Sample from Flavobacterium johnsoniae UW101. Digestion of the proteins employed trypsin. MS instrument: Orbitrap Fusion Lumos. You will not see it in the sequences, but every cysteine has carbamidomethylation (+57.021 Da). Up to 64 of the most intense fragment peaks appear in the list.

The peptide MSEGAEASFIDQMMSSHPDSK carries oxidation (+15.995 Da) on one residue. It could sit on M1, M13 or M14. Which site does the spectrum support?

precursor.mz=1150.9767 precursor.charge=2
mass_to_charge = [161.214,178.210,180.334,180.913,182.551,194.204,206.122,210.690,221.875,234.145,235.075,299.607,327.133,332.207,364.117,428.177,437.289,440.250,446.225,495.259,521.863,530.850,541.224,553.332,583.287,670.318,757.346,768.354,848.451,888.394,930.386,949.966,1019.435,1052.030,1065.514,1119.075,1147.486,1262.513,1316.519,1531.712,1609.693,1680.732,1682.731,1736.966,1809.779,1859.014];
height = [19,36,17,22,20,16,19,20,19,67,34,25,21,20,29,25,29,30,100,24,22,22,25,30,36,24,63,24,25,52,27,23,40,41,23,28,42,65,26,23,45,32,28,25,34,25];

Position of the modification: M1. Written out: M(ox)SEGAEASFIDQMMSSHPDSK. y10 at 1147.486, y11 at 1262.513 and y14 at 1609.693: consistent with M1, not with M13. M1 accounts for y8 at 888.394, y11 at 1262.513 and y14 at 1609.693, which M14 cannot do.

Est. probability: 99%
Peak assignments:
- 234.145: y2
- 235.075: b2
- 364.117: b3
- 428.177: b5-64
- 446.225: y4
- 583.287: y5
- 670.318: y6
- 757.346: y7
- 888.394: y8
- 1019.435: y9
- 1147.486: y10
- 1262.513: y11
- 1609.693: y14
- 1680.732: y15
- 1809.779: y16